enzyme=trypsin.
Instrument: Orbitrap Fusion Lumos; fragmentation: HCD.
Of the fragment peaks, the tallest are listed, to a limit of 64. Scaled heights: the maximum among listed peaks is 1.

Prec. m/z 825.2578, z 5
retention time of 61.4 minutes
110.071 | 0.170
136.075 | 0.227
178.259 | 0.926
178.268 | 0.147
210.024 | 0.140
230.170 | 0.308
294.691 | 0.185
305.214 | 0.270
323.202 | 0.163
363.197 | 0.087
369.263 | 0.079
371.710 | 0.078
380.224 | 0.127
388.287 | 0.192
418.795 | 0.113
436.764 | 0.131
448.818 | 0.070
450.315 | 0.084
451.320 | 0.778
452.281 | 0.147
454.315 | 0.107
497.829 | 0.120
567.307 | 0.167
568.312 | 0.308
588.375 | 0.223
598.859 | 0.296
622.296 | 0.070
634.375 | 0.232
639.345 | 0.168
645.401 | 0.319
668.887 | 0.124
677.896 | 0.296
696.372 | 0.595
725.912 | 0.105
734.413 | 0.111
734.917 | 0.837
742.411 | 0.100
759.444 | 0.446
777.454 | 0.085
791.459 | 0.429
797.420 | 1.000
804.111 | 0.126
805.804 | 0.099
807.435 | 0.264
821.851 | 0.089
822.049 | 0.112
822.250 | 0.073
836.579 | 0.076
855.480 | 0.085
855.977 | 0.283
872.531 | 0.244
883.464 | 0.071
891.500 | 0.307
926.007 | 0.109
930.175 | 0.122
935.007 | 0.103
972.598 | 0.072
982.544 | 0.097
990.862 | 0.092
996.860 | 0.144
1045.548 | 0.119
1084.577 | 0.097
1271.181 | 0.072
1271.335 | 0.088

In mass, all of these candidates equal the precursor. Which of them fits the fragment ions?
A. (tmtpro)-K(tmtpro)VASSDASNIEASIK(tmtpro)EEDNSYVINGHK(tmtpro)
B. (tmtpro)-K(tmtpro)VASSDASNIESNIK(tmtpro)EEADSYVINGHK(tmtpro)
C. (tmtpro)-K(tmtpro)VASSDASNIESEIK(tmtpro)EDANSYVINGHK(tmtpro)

Choice A, (tmtpro)-K(tmtpro)VASSDASNIEASIK(tmtpro)EEDNSYVINGHK(tmtpro).

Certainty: confident, 99%
Annotated peaks:
- b9++, 734.917
- y1, 451.320
- y4, 759.444
- b10++, 791.459
- y3, 645.401
- b12++, 891.500
- b6++, 598.859
- b8++, 677.896
- b11++, 855.977
- intact tag, 305.214
- y5, 872.531
- b7++, 634.375
- immonium Y, 136.075
- y2, 588.375
- y2++, 294.691
- immonium H, 110.071
- y3++, 323.202
- b20+++, 996.860
- y5++, 436.764
- y4++, 380.224
- b8-H2O++, 668.887
- b4++, 497.829
- b2++, 418.795
- precursor-NH3^5 M+1, 822.049
- b13-H2O++, 926.007
- b3++, 454.315
- b9-H2O++, 725.912
- b13++, 935.007
- y4-NH3, 742.411
- b14-H2O++, 982.544
- precursor-NH3^5, 821.851
- b1++, 369.263
- y4-NH3++, 371.710
- b2, 836.579
- precursor-NH3^5 M+2, 822.250
- y17++, 1271.181